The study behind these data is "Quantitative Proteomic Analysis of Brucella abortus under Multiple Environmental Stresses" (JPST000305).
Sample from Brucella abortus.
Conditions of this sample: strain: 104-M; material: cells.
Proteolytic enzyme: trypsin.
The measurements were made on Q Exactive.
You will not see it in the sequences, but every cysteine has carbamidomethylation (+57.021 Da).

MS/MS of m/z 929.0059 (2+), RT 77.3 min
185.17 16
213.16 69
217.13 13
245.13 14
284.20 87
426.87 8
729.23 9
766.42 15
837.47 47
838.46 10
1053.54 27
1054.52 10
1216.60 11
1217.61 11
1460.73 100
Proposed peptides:
#1 LVALPFYTDAPALFYR, good
Chemical formula: C92H133N19O22
Error: +5.4 ppm
Share of listed intensity explained: 92%
Bond coverage: 7 of 15
Organism: Brucella abortus
Precursor neutral mass: 1855.997 Da
Order not shown by the fragments: L1-V2, P5-F6, T8-D9, P11-R16
Peak assignments: {"766.42": "y6", "837.47": "y7", "1053.54": "y9", "1216.60": "y10", "1460.73": "y12", "213.16": "b2", "284.20": "b3", "185.17": "a2", "217.13": "int PF-28", "245.13": "int PF", "1217.61": "y10 13C"}